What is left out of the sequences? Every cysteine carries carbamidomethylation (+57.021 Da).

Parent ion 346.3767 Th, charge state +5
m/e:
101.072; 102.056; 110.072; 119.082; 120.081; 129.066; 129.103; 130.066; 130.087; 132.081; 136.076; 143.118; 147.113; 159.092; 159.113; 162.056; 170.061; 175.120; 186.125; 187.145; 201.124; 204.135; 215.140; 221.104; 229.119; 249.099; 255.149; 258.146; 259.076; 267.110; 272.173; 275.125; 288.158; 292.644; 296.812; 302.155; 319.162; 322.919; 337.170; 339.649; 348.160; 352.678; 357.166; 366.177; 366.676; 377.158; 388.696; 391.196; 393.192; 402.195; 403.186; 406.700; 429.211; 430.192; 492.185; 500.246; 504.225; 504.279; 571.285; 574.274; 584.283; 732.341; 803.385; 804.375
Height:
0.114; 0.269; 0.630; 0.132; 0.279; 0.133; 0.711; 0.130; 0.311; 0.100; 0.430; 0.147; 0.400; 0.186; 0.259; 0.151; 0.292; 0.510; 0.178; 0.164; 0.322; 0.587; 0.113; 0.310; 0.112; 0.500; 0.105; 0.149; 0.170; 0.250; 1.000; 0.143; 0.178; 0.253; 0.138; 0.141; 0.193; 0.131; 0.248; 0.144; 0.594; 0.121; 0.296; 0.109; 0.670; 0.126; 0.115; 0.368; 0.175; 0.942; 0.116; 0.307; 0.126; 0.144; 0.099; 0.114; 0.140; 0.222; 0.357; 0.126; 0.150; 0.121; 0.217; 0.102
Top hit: TQHHVEALVEHQN(deam)GK [0.99]
PTMs: deamidation on N13
Precursor error: +4.9 ppm
Matched intensity: 47%
From protein: Large ribosomal subunit protein uL18m (MRPL18, Q9H0U6)
Protein's organism: Homo sapiens
Observed mass: 1726.847 Da
Matched peaks:
- 101.072: Imm-Q
- 102.056: Imm-E
- 110.072: Imm-H
- 129.103: y1-H2O
- 130.087: y1-NH3
- 147.113: y1
- 186.125: y2-H2O
- 204.135: y2
- 292.644: y5 2+
- 302.155: b5 2+
- 319.162: y3
- 348.160: y6-H2O 2+
- 357.166: y6 2+
- 366.177: int HVE
- 366.676: b6 2+
- 393.192: b7-H2O 2+
- 402.195: b7 2+
- 403.186: int QHH
- 406.700: y7 2+
- 429.211: y4-H2O
- 430.192: y4-NH3
- 584.283: y5
- 732.341: b6
- 803.385: b7

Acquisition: The sample was prepared from Homo sapiens. Sample details: material: colorectal tissue, microdissected cells (FFPE); clinical group: cancer. Proteins were proteolysed with trypsin. The spectra were recorded with HCD fragmentation.